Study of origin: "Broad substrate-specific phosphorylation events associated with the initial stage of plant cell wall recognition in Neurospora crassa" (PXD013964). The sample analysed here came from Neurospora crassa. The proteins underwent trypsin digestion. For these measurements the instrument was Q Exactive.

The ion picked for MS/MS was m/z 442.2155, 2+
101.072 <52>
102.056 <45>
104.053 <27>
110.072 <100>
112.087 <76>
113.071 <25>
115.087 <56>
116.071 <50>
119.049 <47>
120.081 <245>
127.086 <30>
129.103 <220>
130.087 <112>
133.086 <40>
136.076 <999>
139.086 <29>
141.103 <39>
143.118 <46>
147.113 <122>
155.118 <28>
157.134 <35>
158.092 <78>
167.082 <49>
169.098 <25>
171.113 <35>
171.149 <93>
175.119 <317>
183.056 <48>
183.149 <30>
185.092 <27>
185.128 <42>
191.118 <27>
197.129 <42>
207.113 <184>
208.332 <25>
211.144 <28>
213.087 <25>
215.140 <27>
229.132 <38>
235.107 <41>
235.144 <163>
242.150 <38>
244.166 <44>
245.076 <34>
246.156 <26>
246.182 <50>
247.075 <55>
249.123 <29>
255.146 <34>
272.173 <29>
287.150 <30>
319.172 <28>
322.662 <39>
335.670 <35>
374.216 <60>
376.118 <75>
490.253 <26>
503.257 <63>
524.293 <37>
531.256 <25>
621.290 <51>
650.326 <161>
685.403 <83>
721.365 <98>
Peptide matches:
  YVMDEVK: 0.98
Mods: none | Monoisotopic mass: 882.4157 Da | Error: +0.8 ppm | Intensity explained: 38% | Source protein: ATP-dependent RNA helicase dbp2 (drh-1, Q7SBC6) | Location: 142-148 | Organism: Neurospora crassa | Stretches of unproven order: Y1-V2, D4-E5
What each peak is:
Imm-E	102.056
Imm-M	104.053
y1-H2O	129.103
y1-NH3	130.087
Imm-Y	136.076
y1	147.113
a2	235.144
y2	246.182
internal MDE	376.118
y4	490.253
y5	621.290